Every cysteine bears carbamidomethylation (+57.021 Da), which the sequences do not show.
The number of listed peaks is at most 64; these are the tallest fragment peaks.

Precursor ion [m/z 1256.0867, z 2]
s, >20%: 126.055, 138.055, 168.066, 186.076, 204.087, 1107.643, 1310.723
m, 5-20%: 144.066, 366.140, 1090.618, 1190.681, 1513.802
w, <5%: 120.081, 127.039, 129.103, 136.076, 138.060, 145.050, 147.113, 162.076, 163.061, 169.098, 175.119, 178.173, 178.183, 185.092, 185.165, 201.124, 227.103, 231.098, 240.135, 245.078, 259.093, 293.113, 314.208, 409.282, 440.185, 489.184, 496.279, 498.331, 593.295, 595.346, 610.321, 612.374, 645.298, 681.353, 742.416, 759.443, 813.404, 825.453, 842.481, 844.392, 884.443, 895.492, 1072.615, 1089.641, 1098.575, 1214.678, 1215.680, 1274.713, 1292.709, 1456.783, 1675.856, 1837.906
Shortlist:
- VLTLANFTTK with an N-glycan of about 1404 Da, composition not settled: fairly confident, 90%
Peaks accounted for: 147.113 -> y1; 496.279 -> y4; 610.321 -> y5; 681.353 -> y6; 895.492 -> y8; 314.208 -> b3; 498.331 -> b5; 612.374 -> b6; 759.443 -> b7; 129.103 -> y1-H2O; 593.295 -> y5-NH3; 409.282 -> b4-H2O; 595.346 -> b6-NH3; 742.416 -> b7-NH3; 842.481 -> b8-H2O; 185.165 -> a2; 138.055 -> ox HexNAc fragment; 144.066 -> ox HexNAc fragment; 168.066 -> ox HexNAc-2H2O; 186.076 -> ox HexNAc-H2O; 204.087 -> ox HexNAc; 366.140 -> ox HexHexNAc; 1107.643 -> Y0; 1310.723 -> Y1; 1456.783 -> Y1+Fuc; 1513.802 -> Y2; 1675.856 -> Y3; 1837.906 -> Y4; 120.081 -> immonium F

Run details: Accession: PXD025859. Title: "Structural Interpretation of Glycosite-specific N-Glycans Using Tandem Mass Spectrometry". Conditions of this sample: organism: Mus musculus; material: brain; treatment: sialidase. Digestion enzyme: trypsin. Acquisition: HCD on Orbitrap Fusion Lumos.